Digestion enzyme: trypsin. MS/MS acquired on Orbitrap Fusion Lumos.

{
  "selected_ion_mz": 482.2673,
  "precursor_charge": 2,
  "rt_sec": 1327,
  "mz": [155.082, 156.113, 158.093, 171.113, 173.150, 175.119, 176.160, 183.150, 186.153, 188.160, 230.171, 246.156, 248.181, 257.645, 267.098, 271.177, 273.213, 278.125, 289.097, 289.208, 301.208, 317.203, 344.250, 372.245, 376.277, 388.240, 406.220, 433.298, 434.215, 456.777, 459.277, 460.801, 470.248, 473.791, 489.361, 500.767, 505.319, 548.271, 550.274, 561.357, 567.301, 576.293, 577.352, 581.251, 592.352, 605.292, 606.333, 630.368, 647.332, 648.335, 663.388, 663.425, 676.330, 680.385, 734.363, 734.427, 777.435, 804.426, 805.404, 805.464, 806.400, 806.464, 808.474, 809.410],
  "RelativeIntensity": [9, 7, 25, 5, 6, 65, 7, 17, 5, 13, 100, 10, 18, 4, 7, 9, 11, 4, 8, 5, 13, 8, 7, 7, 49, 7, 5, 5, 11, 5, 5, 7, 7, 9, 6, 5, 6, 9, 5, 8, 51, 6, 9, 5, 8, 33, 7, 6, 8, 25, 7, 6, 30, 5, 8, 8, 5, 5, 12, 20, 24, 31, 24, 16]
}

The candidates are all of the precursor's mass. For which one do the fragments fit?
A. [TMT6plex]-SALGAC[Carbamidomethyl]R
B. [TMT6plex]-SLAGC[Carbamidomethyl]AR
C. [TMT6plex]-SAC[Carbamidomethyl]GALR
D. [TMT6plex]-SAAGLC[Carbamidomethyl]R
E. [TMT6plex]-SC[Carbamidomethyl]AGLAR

Option: C; peptide: [TMT6plex]-SAC[Carbamidomethyl]GALR. b and y ions matched: 5 for A, 4 for B, 8 for C, 6 for D and 6 for E.

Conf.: 99%
Annotation: y1+ +R (175.119), y5+ (576.293), y6+ +A (647.332), b1+ +[TMT6plex]-S (317.203), b2+ +A (388.240), b3+ +C[Carbamidomethyl] (548.271), b4+ +G (605.292), b5+ +A (676.330), y1-NH3+ (158.093), y2-NH3+ (271.177), a1+ (289.208), a5+ (648.335), internal AC[Carbamidomethyl]G (289.097), intact tag (230.171)